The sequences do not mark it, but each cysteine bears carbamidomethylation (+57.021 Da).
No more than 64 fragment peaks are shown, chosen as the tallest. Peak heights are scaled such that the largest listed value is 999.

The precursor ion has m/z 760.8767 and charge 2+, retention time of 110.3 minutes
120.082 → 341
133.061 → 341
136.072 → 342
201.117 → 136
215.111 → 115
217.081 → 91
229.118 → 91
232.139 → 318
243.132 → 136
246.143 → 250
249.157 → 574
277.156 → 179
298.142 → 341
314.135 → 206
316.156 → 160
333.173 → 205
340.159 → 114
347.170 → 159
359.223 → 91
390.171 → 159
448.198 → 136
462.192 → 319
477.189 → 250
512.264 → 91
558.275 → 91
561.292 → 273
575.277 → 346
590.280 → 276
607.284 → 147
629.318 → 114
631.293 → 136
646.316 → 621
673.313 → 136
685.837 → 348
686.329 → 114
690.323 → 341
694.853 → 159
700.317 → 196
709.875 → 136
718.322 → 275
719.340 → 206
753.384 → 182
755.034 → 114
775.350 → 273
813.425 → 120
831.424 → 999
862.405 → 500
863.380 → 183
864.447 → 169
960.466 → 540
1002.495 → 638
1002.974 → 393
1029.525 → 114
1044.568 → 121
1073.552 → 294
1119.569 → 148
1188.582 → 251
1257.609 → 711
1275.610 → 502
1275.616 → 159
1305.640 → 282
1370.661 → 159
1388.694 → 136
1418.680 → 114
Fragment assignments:
- y1+, 133.061
- y2-NH3+, 229.118
- int IE, 243.132
- y2+, 246.143
- int YL, 277.156
- b3+, 314.135
- y3-NH3+, 316.156
- y3+, 333.173
- y4+, 448.198
- b4+, 477.189
- y5+, 561.292
- b5+, 590.280
- y6-NH3+, 673.313
- y6+, 690.323
- b6-H2O+, 700.317
- b7-H2O+, 813.425
- b7+, 831.424
- b8+, 960.466
- y9+, 1044.568
- b9+, 1073.552
- b10+, 1188.582
- b11-H2O+, 1257.609
- b11+, 1275.610
- b12-H2O+, 1370.661
- b12+, 1388.694
Candidates:
1. SPEYLQIELDSLN	99%
Modifications: none
Molecular formula: C67H105N15O25
Monoisotopic mass: 1519.7406 Da
Matched intensity: 43%
Backbone bonds with an ion: 9 of 12
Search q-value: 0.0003
Measured neutral mass: 1519.739 Da
Stretches of unproven order: S1-E3, Q6-I7

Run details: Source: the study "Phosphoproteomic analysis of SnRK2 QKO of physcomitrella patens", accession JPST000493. The sample: organism: Physcomitrella patens. The digestion used trypsin. Instrument = TripleTOF 5600.